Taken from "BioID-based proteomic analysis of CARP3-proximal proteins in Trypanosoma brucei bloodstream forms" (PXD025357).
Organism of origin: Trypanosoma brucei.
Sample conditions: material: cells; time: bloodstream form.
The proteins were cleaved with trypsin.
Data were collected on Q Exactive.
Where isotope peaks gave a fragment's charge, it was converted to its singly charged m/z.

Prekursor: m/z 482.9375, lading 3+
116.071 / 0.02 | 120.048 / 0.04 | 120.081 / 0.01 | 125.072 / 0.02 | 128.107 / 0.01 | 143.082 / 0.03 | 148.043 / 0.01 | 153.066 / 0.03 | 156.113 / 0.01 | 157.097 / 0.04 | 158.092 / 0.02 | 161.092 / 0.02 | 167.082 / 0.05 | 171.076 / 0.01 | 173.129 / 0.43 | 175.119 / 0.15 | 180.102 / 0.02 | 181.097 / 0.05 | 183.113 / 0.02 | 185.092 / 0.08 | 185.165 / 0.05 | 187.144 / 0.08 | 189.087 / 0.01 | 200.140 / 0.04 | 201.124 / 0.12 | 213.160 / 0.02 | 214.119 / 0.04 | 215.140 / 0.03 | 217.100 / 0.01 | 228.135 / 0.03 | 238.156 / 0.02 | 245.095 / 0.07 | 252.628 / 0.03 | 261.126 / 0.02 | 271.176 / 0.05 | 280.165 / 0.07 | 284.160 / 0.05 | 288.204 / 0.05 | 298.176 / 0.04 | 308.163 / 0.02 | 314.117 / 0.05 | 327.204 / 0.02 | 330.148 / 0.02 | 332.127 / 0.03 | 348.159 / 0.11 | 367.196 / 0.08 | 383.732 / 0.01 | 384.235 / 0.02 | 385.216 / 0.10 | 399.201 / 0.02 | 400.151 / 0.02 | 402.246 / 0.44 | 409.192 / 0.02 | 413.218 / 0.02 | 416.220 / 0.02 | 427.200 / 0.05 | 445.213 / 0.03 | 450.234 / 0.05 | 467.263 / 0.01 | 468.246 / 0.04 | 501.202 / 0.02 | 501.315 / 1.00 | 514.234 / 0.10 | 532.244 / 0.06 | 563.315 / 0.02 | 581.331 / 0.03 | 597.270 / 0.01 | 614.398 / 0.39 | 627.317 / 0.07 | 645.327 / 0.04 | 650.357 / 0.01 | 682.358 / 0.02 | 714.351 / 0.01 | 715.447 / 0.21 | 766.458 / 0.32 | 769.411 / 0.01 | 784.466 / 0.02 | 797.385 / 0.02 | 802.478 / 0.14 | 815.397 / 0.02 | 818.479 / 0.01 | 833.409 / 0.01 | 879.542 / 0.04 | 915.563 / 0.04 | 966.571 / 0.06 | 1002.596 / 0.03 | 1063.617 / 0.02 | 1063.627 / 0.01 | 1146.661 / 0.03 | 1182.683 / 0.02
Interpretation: SLM[Oxidation]PSLSTLVNLR
Certainty: confident, 99%
Chemical formula: C62H111N17O20S
Precursor error: -0.4 ppm
Protein: Acetyl-CoA carboxylase, putative (Tb08.10K10.720, Q57YR7)
Position in protein: 908-920
Precursor neutral mass: 1445.791 Da
Ion assignments:
mz,ion
175.119,y_1
288.204,y_2
402.246,y_3
501.315,y_4
614.398,y_5
715.447,y_6
802.478,y_7
915.563,y_8
1002.596,y_9
201.124,b_2
348.159,b_3
445.213,b_4
532.244,b_5
645.327,b_6
833.409,b_8
158.092,y_1-NH3
271.176,y_2-NH3
384.235,y_3-H2O
385.216,y_3-NH3
784.466,y_7-H2O
1182.683,y_11-CH4SO
183.113,b_2-H2O
284.160,b_3-CH4SO
330.148,b_3-H2O
427.200,b_4-H2O
468.246,b_5-CH4SO
514.234,b_5-H2O
581.331,b_6-CH4SO
627.317,b_6-H2O
714.351,b_7-H2O
769.411,b_8-CH4SO
815.397,b_8-H2O
173.129,a_2
157.097,int PS-CO
161.092,int ST-CO
167.082,int PS-H2O
171.076,int ST-H2O
185.092,int PS
185.165,int LV-CO
187.144,int TL-CO
189.087,int ST
200.140,int NL-CO
213.160,int LV
214.119,int VN
215.140,int TL
217.100,int M[Oxidation]P-CO
228.135,int NL
245.095,int M[Oxidation]P
261.126,int LM[Oxidation]
280.165,int PSL-H2O
298.176,int PSL
314.117,int M[Oxidation]PS-H2O
327.204,int LVN
332.127,int M[Oxidation]PS